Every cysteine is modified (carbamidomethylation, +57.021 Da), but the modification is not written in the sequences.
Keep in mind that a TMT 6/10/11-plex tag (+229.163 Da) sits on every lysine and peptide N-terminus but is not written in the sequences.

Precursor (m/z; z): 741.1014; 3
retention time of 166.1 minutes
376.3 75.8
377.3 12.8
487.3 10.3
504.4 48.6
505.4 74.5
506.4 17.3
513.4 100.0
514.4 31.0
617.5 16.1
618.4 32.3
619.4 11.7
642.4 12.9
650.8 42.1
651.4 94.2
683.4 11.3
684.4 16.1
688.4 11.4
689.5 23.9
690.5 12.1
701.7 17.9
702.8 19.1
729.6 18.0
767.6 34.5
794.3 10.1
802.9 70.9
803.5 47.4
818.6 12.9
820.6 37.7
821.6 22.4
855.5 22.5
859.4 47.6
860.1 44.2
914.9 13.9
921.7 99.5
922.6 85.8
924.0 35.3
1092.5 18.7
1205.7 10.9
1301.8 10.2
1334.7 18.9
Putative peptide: LGLPPLTPEQ(+0.98)QEALQK, low, 45%; or LGLPPLTPEQQ(+0.98)EALQK, very low, 35%; or LGLPPLTPEQQEALQ(+0.98)K, very low, 5%
From protein: Poly(U)-binding-splicing factor PUF60 (PUF60, Q9UHX1)
Residues: 54-69
Protein's organism: Homo sapiens
Peaks accounted for (best match):
376.3 75.8 y1
377.3 12.8 y1 13C
487.3 10.3 y2-NH3
504.4 48.6 y2
505.4 74.5 ?
506.4 17.3 ?
513.4 100.0 b3
514.4 31.0 b3 13C
617.5 16.1 y3
618.4 32.3 ?
619.4 11.7 ?
642.4 12.9 ?
650.8 42.1 y9^2+
651.4 94.2 ?
683.4 11.3 ?
684.4 16.1 ?
688.4 11.4 y4
689.5 23.9 b5-H2O
690.5 12.1 b5-H2O 13C
701.7 17.9 y10^2+
702.8 19.1 b11^2+
729.6 18.0 ?
767.6 34.5 b12^2+
794.3 10.1 ?
802.9 70.9 b13^2+
803.5 47.4 ?
818.6 12.9 ?
820.6 37.7 b6
821.6 22.4 b6 13C
855.5 22.5 y13^2+
859.4 47.6 b14^2+
860.1 44.2 ?
914.9 13.9 ?
921.7 99.5 b7
922.6 85.8 ?
924.0 35.3 b15^2+
1092.5 18.7 ?
1205.7 10.9 ?
1301.8 10.2 ?
1334.7 18.9 ?

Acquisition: This one is from Homo sapiens. Experimental condition: run type: fraction series; strain: Jurkat; material: cells; health: T-cell acute lymphoblastic leukemia cell line; time: 4 hours; tmt channels: vehicle (DMSO) x3, ALV1 1 µM, ALV2 1 µM; fraction: 23. Proteolysis was carried out with trypsin. Spectra from Orbitrap Fusion Lumos, fragmentation method CID. Low-resolution MS/MS; allow 0.5 m/z on fragment masses.